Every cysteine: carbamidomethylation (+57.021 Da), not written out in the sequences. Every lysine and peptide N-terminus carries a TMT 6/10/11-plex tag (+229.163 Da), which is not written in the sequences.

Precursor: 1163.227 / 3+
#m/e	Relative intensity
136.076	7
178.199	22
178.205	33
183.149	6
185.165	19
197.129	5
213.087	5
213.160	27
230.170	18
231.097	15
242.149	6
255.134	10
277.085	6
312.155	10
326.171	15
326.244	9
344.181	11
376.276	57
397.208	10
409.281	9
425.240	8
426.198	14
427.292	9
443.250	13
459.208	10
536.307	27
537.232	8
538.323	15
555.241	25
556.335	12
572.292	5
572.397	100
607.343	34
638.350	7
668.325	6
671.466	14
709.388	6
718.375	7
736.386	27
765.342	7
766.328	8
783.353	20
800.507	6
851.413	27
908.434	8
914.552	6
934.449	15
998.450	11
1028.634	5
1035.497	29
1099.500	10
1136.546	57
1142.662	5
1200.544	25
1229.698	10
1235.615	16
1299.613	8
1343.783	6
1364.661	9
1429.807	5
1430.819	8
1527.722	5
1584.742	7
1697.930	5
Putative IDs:
  ITEIDPINALQAAMEGYEVTTM[Oxidation]DEACK - 0.90
Calculated monoisotopic mass: 3486.6974 Da; Matched intensity: 45%; Bond coverage: 9 of 26; Precursor neutral mass: 3486.659 Da
Interpreted peaks:
376.276,y1
536.307,y2
607.343,y3
736.386,y4
851.413,y5
998.450,y6
1099.500,y7
1200.544,y8
1299.613,y9
718.375,y4-H2O
934.449,y6-CH4SO
1035.497,y7-CH4SO
1136.546,y8-CH4SO
1235.615,y9-CH4SO
1364.661,y10-CH4SO
1527.722,y11-CH4SO
1584.742,y12-CH4SO
326.171,IDP internal
344.181,TEI internal
459.208,TEID internal
136.076,immonium Y
230.170,tag ion

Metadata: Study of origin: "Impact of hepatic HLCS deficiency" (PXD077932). Sampled organism(s): Mus musculus. Experimental condition: run type: fraction series; material: liver; genotype: Hlcs floxed; time: 24 h fasted; tmt mix: eGFP-injected control and iCre-injected Hlcs liver knockout; fraction: 19. Protein cleavage by trypsin. Setup: Orbitrap Fusion Lumos, HCD.